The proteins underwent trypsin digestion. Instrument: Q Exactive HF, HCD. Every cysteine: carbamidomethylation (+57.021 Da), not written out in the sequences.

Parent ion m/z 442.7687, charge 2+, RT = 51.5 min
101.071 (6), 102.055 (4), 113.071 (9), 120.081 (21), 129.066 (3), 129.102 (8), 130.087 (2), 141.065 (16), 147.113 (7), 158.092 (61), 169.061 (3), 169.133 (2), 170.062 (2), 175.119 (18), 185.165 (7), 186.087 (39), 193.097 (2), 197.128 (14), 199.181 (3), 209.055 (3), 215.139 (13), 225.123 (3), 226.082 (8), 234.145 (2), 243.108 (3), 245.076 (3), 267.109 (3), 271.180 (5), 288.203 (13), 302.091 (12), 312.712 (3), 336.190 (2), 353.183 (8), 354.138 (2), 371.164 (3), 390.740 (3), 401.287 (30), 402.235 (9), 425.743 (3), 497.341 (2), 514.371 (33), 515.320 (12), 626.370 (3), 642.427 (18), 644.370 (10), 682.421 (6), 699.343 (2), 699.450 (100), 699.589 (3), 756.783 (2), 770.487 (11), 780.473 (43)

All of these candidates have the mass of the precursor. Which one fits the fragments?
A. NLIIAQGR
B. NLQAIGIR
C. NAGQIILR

Choice C, NAGQIILR.

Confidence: 0.99
Explained peaks: 101.07 is Imm-Q; 129.07 is int. AG; 158.09 is a2; 169.06 is b2-17; 175.12 is y1; 186.09 is b2; 226.08 is b3-17; 243.11 is b3; 271.18 is y2-17; 288.20 is y2; 354.14 is b4-17; 371.16 is b4; 401.29 is y3; 497.34 is y4-17; 514.37 is y4; 642.43 is y5; 682.42 is y6-17; 699.45 is y6; 770.49 is y7